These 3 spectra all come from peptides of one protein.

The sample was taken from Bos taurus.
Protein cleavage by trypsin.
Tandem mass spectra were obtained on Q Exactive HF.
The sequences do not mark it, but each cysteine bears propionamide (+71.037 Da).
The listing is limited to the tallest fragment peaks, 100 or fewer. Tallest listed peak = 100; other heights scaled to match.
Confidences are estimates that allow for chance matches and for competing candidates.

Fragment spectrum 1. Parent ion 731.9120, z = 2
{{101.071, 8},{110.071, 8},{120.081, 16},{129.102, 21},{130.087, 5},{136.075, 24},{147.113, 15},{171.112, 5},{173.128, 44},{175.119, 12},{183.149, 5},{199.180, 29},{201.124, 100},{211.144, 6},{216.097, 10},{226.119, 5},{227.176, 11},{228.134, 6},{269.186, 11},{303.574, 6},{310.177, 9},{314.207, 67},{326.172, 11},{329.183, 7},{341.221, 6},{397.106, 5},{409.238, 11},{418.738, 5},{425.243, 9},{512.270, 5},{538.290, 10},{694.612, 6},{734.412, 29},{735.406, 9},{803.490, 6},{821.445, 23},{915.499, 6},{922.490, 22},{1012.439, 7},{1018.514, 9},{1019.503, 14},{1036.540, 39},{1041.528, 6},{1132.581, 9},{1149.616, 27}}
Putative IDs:
1. SLIINTSPVEVYK [99%]
Peak assignments:
y1-H2O	129.102
y1-NH3	130.087
immonium Y	136.075
y1	147.113
a2	173.128
LI-CO internal	199.180
b2	201.124
NT internal	216.097
LI internal	227.176
IN internal	228.134
y2	310.177
b3	314.207
PVE internal	326.172
INT internal	329.183
IIN internal	341.221
y3	409.238
PVEV internal	425.243
y4	538.290
y6	734.412
y7	821.445
y8	922.490
y9-H2O	1018.514
y9-NH3	1019.503
y9	1036.540
y10-NH3	1132.581
y10	1149.616

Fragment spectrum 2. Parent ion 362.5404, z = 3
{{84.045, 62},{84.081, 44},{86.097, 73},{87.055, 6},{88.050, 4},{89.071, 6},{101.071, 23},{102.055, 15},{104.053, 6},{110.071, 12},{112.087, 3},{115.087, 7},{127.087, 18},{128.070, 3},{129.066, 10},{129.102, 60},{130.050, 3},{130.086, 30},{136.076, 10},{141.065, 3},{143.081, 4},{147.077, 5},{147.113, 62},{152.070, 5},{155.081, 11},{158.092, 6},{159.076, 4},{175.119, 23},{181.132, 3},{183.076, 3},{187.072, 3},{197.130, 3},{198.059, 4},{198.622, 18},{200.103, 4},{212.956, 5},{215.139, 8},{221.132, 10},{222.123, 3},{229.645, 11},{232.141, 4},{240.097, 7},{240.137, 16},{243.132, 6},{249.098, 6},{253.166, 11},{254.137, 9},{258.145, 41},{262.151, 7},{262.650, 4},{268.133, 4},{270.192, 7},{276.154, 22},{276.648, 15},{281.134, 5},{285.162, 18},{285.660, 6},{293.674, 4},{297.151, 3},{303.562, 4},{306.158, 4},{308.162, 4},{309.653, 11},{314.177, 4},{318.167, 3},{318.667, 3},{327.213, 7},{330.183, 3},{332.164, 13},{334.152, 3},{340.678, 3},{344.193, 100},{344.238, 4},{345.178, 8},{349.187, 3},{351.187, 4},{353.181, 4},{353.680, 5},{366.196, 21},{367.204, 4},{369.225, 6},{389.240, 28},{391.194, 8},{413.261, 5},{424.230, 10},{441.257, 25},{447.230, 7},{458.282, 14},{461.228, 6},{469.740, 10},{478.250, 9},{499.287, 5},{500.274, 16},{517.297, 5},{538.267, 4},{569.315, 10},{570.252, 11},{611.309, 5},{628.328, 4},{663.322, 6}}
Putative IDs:
1. IRGNQQLEK [99%]
Peak assignments:
immonium E-H2O	84.045
immonium K-NH3	84.081
immonium L/I	86.097
immonium N	87.055
immonium Q	101.071
immonium E	102.055
immonium R-NH3	112.087
b2-NH3^2	127.087
y1-H2O	129.102
y1-NH3	130.086
y1	147.113
b4^2	221.132
b2-NH3	253.166
y2-H2O	258.145
b2	270.192
y2	276.154
b5-NH3^2	276.648
b5^2	285.162
y5-H2O^2	314.177
b3	327.213
b6-NH3^2	340.678
b6^2	349.187
y3	389.240
a4	413.261
b4-NH3	424.230
b4	441.257
y8-NH3^2	478.250
y4-H2O	499.287
y4-NH3	500.274
y4	517.297
b5	569.315
y5-NH3	628.328

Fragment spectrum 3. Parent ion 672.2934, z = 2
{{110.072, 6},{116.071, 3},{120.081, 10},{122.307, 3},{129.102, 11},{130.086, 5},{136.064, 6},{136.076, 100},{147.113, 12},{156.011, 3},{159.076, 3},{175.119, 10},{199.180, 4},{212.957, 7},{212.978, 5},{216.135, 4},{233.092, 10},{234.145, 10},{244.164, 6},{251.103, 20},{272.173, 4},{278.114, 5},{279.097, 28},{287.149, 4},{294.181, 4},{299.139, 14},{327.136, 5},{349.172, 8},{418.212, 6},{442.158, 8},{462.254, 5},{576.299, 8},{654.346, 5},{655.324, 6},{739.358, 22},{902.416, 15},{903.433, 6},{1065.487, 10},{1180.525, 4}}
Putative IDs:
1. YDYYYNIDSK [99%]
Peak assignments:
y1-H2O	129.102
y1-NH3	130.086
immonium Y	136.076
y1	147.113
y2-H2O	216.135
y2	234.145
a2	251.103
YN internal	278.114
b2	279.097
YY-CO internal	299.139
YY internal	327.136
y3	349.172
b3	442.158
y4	462.254
y5	576.299
y6	739.358
y7	902.416
y8	1065.487
y9	1180.525

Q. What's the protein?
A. IQ motif containing GTPase activating protein 2 (IQGAP2, A0AAA9TLU6).